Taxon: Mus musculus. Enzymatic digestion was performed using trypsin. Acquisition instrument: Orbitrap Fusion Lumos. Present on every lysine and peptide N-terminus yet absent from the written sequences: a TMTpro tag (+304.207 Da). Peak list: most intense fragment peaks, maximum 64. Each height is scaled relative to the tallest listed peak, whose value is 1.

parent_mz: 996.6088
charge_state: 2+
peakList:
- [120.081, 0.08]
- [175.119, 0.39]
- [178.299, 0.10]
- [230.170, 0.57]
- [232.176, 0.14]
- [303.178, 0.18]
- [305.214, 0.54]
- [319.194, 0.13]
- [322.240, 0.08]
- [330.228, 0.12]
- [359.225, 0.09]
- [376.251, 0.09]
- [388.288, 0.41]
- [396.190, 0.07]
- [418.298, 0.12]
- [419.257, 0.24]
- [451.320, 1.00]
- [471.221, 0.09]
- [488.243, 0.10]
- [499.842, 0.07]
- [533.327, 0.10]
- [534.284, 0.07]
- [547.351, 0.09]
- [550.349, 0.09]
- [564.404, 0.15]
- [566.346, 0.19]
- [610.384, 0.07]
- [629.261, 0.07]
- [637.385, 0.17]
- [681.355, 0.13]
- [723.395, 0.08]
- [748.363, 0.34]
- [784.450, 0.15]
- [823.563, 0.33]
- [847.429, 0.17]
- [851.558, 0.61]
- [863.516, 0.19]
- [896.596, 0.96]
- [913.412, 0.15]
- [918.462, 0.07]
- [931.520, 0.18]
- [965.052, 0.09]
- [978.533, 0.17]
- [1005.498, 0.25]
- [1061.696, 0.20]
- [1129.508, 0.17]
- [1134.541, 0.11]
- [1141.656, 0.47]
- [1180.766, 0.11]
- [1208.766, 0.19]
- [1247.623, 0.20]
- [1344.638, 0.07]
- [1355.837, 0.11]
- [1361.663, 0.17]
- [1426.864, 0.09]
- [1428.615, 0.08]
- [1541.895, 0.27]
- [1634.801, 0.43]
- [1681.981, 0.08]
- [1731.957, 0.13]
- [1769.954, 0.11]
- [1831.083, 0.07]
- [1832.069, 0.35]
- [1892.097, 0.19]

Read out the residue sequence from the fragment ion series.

The precursor appears at m/z 996.6088 with charge 2+; its neutral mass is 1991.203 Da.

y series, read from the C-terminus, beginning at water plus a proton (19.018):
y1 451.320: +432.302 = K(+304.21)
y2 566.346: +115.026 = D
y3 637.385: +71.039 = A
y4 784.450: +147.065 = F
y5 931.520: +147.070 = F
y7 1141.656: +210.136 = a gap, perhaps L/I + P
From the last y ion to the intact peptide (MH+): 850.55 = a gap, perhaps K(+304.21) + N, after taking off the terminal +304.21

b series from the N-terminal end, starting value H+ (1.007):
b1 419.257: +418.250 = N with the terminal +304.21
b2 851.558: +432.301 = K(+304.21)
b4 1061.696: +210.138 = a gap, perhaps L/I + P
b5 1208.766: +147.070 = F
b6 1355.837: +147.071 = F
b7 1426.864: +71.027 = A
b8 1541.895: +115.031 = D
What is left from the last b ion to MH+ less water: 432.30 = K(+304.21)

Combined: NK(210.138 Da)FFADK. These steps give only the mass of each gap.

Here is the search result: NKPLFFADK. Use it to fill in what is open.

210.138: PL, 210.137 by calculation
Total: 1991.203 Da calculated, 1991.203 Da from the precursor.

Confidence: 0.99
Labelled peaks: 120.081 = imm(F) | 305.214 = cleaved tag | 419.257 = b1 | 451.320 = y1 | 566.346 = y2 | 637.385 = y3 | 784.450 = y4 | 823.563 = a2 | 851.558 = b2 | 931.520 = y5 | 1061.696 = b4 | 1141.656 = y7 | 1180.766 = a5 | 1208.766 = b5 | 1355.837 = b6 | 1426.864 = b7 | 1541.895 = b8